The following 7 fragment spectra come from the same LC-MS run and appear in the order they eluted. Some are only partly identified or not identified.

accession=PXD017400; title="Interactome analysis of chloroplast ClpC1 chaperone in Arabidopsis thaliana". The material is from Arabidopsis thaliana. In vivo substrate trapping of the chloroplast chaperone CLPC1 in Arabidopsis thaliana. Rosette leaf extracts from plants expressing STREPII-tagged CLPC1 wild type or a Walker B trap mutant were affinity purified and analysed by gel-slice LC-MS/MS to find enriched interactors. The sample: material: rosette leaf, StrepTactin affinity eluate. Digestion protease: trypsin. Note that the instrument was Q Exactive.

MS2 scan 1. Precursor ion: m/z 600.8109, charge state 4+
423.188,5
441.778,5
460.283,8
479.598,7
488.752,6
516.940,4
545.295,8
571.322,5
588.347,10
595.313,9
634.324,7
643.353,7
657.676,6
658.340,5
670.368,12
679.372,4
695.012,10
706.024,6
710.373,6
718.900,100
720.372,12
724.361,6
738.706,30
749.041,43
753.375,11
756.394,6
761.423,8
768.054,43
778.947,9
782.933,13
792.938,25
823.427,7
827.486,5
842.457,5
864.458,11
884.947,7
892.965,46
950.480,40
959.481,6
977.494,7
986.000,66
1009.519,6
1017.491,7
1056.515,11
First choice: IVSEADGYQPHLIAPEQGYRR picked at isotope +1 - secure, 99%
Modified residues: none | Formula: C106H163N31O33 | Share of listed intensity explained: 51% | Observed mass: 2399.214 Da (M+1 peak) | Residues whose order the peaks leave open: I1-E4, H11-L12, A14-E16, Q17-R21
Marked peaks:
* 479.598 = y12 3+
* 488.752 = y8 2+
* 545.295 = y9 2+
* 657.676 = y17 3+
* 670.368 = y11 2+
* 679.372 = y5
* 710.373 = y12-NH3 2+
* 718.900 = y12 2+
* 782.933 = y13 2+
* 864.458 = y14 2+
* 892.965 = y15 2+
* 950.480 = y16 2+
* 959.481 = y8-NH3
* 977.494 = y17-NH3 2+
* 986.000 = y17 2+

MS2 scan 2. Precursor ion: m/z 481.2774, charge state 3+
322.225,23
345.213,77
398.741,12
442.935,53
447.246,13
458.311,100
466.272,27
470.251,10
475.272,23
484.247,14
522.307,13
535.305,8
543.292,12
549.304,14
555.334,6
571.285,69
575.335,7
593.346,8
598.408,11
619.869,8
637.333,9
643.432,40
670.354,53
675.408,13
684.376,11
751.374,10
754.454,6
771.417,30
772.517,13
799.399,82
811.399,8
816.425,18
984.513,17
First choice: DARVEVEK[Carbamidomethyl]IIGR - uncertain, 40%; alternatively another sequence or form - uncertain, 60%
Observed mass: 1440.810 Da
Marked peaks:
* 442.935 = y11 3+
* 458.311 = y4
* 475.272 = p-H2O 3+
* 484.247 = b8-NH3 2+
* 543.292 = a5
* 549.304 = b9 2+
* 571.285 = b5
* 619.869 = y10-NH3 2+
* 643.432 = y5
* 670.354 = b6
* 754.454 = y6-H2O
* 799.399 = b7
* 984.513 = b8

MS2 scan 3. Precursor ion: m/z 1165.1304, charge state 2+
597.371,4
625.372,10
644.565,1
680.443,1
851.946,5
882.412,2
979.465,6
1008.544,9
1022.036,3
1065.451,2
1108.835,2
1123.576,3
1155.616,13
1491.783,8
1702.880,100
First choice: KGVSGPVPNGPTLDIASSLYQAR picked at isotope +2 - uncertain, 60%; alternatively another sequence or form - uncertain, 40%
Observed mass: 2328.246 Da (M+2 peak)
Marked peaks:
* 597.371 = a7
* 625.372 = b7
* 851.946 = y16 2+
* 1008.544 = y9
* 1022.036 = y20 2+
* 1123.576 = y10
* 1155.616 = p-NH3 2+
* 1491.783 = y14
* 1702.880 = y16

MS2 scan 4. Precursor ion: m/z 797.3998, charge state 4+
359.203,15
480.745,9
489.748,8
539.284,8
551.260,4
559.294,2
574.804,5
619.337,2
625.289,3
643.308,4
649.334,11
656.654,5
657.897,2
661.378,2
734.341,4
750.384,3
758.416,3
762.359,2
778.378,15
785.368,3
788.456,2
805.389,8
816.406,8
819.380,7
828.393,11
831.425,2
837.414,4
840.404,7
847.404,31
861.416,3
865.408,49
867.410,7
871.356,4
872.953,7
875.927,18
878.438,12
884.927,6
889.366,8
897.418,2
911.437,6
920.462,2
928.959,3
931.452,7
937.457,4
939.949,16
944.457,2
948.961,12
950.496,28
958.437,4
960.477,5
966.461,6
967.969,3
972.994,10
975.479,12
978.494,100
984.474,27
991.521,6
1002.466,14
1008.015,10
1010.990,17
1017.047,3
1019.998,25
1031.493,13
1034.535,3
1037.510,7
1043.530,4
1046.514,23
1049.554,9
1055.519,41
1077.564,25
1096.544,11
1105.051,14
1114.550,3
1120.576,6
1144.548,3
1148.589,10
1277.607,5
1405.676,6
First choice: LRYTDESLVAAAQLSYQYISDRFLPDK with an aluminium ion in place of three protons (+23.958 Da); the site is not settled - probable, 90%
Organism: Arabidopsis thaliana | Observed mass: 3185.570 Da
Marked peaks:
* 480.745 = b8-H2O 2+
* 489.748 = b8 2+
* 539.284 = b9 2+
* 574.804 = b10 2+
* 625.289 = y5-H2O
* 643.308 = y5
* 649.334 = b5
* 656.654 = y16 3+
* 750.384 = a6
* 778.378 = b6
* 819.380 = y13-H2O 2+
* 828.393 = y13 2+
* 837.414 = a7
* 847.404 = b7-H2O
* 865.408 = b7
* 875.927 = y14-H2O 2+
* 884.927 = y14 2+
* 897.418 = y7-NH3
* 939.949 = y15-H2O 2+
* 948.961 = y15 2+
* 950.496 = a8
* 960.477 = b8-H2O
* 975.479 = y16-H2O 2+
* 978.494 = b8
* 984.474 = y16 2+
* 1010.990 = y17-H2O 2+
* 1019.998 = y17 2+
* 1046.514 = y18-H2O 2+
* 1055.519 = y18 2+
* 1077.564 = b9
* 1096.544 = y9-H2O
* 1105.051 = y19 2+
* 1114.550 = y9
* 1148.589 = b10
* 1277.607 = y10
* 1405.676 = y11

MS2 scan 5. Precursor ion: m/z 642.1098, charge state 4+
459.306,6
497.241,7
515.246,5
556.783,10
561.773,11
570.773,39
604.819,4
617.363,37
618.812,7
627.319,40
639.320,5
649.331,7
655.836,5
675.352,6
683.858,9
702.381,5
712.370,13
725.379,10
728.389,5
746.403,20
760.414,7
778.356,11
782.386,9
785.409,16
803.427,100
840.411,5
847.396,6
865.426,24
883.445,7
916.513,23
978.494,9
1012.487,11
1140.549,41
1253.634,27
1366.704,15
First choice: LGH[Carbamidomethyl]NFVGTEQILLGLIGEGTGIAAK - outside chance, 25%; alternatively [Carbamidomethyl]-LGHNFVGTEQILLGLIGEGTGIAAK - outside chance, 5%; alternatively another sequence or form - favoured, 70%
The fragments leave the site open.
Observed mass: 2564.410 Da
Marked peaks (best match):
* 561.773 = b10-H2O 2+
* 570.773 = b10 2+
* 617.363 = y7
* 618.812 = b11-NH3 2+
* 627.319 = b11 2+
* 675.352 = b12-NH3 2+
* 683.858 = b12 2+
* 725.379 = b6
* 728.389 = y8-H2O
* 746.403 = y8
* 760.414 = b14-NH3 2+
* 782.386 = b7
* 785.409 = y9-H2O
* 803.427 = y9
* 865.426 = b8-H2O
* 883.445 = b8
* 916.513 = y10
* 1012.487 = b9
* 1140.549 = b10
* 1253.634 = b11
* 1366.704 = b12

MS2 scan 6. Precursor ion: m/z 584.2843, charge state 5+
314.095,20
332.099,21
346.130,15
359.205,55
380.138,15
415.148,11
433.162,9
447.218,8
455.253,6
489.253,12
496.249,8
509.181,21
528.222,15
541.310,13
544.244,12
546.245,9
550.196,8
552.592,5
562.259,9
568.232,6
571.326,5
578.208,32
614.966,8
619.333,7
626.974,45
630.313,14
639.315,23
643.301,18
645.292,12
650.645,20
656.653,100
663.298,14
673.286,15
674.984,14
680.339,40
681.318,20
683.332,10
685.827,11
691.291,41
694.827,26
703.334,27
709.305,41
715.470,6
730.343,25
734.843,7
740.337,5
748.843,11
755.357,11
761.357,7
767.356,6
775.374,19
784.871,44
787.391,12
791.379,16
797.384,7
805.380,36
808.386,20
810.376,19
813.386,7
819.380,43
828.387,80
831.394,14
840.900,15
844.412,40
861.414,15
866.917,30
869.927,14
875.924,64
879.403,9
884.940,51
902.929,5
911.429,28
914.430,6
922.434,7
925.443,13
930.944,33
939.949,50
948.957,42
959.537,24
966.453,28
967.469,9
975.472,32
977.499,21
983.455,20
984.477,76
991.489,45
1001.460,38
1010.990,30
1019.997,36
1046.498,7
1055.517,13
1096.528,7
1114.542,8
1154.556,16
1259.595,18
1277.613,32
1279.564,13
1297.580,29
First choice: YTDESLVAAAQLSYQYISDRFLPDK and an aluminium ion in place of three protons (+23.958 Da), position not fixed by the fragments - probable, 90%
Organism: Arabidopsis thaliana | Observed mass: 2916.385 Da
Marked peaks:
* 380.138 = b3
* 509.181 = b4
* 552.592 = y13 3+
* 578.208 = b5-H2O
* 630.313 = y10-H2O 2+
* 639.315 = y10 2+
* 643.301 = y5
* 656.653 = y16 3+
* 680.339 = y17 3+
* 691.291 = b6-H2O
* 694.827 = y11-NH3 2+
* 703.334 = y11 2+
* 709.305 = b6
* 784.871 = y12 2+
* 808.386 = b7
* 819.380 = y13-H2O 2+
* 828.387 = y13 2+
* 861.414 = b8-H2O
* 875.924 = y14-H2O 2+
* 879.403 = b8
* 884.940 = y14 2+
* 914.430 = y7
* 939.949 = y15-H2O 2+
* 948.957 = y15 2+
* 975.472 = y16-H2O 2+
* 983.455 = y8-H2O
* 984.477 = y16 2+
* 1001.460 = y8
* 1010.990 = y17-H2O 2+
* 1019.997 = y17 2+
* 1046.498 = y18-H2O 2+
* 1055.517 = y18 2+
* 1096.528 = y9-H2O
* 1114.542 = y9
* 1259.595 = y10-H2O
* 1277.613 = y10

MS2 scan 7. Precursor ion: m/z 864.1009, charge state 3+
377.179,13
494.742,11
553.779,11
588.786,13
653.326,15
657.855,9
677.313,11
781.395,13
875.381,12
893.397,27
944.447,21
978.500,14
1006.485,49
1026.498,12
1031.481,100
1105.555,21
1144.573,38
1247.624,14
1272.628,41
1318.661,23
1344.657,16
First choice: [Formyl]-LRYTDESLVAAAQLSYQYISDR - uncertain, 50%; alternatively LRYTDES[Formyl]LVAAAQLSYQYISDR - outside chance, 20%; alternatively LRYT[Formyl]DESLVAAAQLSYQYISDR - outside chance, 15%; alternatively another sequence or form - outside chance, 15%
The fragments leave the site open.
Organism: Arabidopsis thaliana | Observed mass: 2589.281 Da
Marked peaks (best match):
* 377.179 = y3
* 494.742 = b8-H2O 2+
* 653.326 = y5
* 677.313 = b5
* 781.395 = y6
* 875.381 = b7-H2O
* 893.397 = b7
* 944.447 = y7
* 1006.485 = b8
* 1031.481 = y8
* 1105.555 = b9
* 1144.573 = y9
* 1247.624 = b11
* 1272.628 = y10
* 1318.661 = b12